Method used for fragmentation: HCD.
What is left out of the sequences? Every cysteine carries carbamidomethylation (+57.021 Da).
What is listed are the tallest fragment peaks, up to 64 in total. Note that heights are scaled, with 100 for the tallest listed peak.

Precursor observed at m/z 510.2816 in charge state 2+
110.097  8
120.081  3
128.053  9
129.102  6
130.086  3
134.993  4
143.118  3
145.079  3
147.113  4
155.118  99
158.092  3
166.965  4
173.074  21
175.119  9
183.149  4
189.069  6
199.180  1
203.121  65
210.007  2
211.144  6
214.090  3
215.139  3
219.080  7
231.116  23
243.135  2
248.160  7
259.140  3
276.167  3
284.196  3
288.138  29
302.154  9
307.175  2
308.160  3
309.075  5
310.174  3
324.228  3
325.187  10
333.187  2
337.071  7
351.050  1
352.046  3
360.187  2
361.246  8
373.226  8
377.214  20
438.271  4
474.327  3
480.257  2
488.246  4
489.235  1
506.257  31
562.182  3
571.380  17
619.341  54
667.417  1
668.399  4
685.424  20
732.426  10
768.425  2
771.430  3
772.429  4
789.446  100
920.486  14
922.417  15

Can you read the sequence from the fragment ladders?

The 2+ precursor at m/z 510.2816 corresponds to a neutral mass of 1018.549 Da.

y series from the C-terminal end, starting value H2O + H+ (19.018):
y1 175.119: +156.101 = R
y2 276.167: +101.048 = T
y3 377.214: +101.047 = T
y4 506.257: +129.043 = E
y5 619.341: +113.084 = L/I
y6 732.426: +113.085 = L/I
y7 789.446: +57.020 = G
y8 920.486: +131.040 = M
Step from the last y ion to MH+: 99.07 = V

Starting from a proton (1.007), the b series reads from the N-terminus:
b2 231.116: +230.109 = a gap, perhaps E + T, or M + V
b3 288.138: +57.022 = G

The peptide comes out as VMGLIETTR, calculated mass 1018.548 Da. Telling L from I takes more than these masses.

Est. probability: 99%
Fragment matches:
* 158.092 = y1-NH3
* 175.119 = y1
* 189.069 = MG internal
* 203.121 = a2
* 215.139 = IE-CO internal
* 231.116 = b2
* 243.135 = IE internal
* 259.140 = y2-NH3
* 276.167 = y2
* 284.196 = GLI internal
* 288.138 = b3
* 302.154 = MGL internal
* 310.174 = y5 2+
* 360.187 = y3-NH3
* 377.214 = y3
* 488.246 = y4-H2O
* 489.235 = y4-NH3
* 506.257 = y4
* 619.341 = y5
* 732.426 = y6
* 771.430 = y7-H2O
* 789.446 = y7
* 920.486 = y8